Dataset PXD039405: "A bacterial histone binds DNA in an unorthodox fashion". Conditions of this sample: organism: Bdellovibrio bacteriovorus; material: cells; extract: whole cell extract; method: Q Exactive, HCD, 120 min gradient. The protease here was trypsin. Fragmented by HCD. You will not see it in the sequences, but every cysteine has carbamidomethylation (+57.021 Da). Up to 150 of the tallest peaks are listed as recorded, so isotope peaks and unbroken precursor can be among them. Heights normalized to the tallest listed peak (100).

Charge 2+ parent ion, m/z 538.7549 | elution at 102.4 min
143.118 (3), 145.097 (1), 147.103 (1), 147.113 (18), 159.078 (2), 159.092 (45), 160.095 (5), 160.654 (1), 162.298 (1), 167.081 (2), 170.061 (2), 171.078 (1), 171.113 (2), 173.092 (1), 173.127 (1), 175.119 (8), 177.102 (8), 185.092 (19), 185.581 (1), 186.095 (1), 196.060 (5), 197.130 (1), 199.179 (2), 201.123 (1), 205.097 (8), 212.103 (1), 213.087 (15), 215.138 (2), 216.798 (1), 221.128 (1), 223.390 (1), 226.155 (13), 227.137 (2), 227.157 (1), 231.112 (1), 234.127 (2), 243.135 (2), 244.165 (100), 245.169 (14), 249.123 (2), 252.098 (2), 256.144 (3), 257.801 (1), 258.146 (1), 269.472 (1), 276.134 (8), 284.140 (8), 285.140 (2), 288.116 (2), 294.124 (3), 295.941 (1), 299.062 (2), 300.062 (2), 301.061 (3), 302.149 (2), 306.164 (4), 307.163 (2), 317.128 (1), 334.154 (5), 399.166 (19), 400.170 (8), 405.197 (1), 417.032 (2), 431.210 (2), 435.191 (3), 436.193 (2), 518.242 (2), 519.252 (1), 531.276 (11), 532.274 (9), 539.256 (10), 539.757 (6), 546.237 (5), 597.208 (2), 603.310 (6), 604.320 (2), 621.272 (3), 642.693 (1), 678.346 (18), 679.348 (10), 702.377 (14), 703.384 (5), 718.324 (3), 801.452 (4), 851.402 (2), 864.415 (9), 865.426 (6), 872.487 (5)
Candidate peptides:
#1 DPWFTADPK (very strong)
Calculated monoisotopic mass: 1075.4975 Da | Error: -2.1 ppm | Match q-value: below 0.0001
Identified fragments:
145.097  int(TA-CO)
147.113  y1
159.092  imm. W
160.095  imm. W 13C
173.092  int(TA)
185.092  a2
186.095  a2 13C
213.087  b2
221.128  int(FT-CO)
226.155  y2-H2O
227.137  y2-NH3
227.157  y2-H2O 13C
231.112  int(FT-H2O)
244.165  y2
245.169  y2 13C
249.123  int(FT)
256.144  int(PW-CO)
284.140  int(PW)
285.140  int(PW) 13C
334.154  int(WF)
399.166  b3
400.170  b3 13C
431.210  int(PWF)
518.242  a4
531.276  y5
546.237  b4
678.346  y6
679.348  y6 13C
718.324  b6
864.415  y7
865.426  y7 13C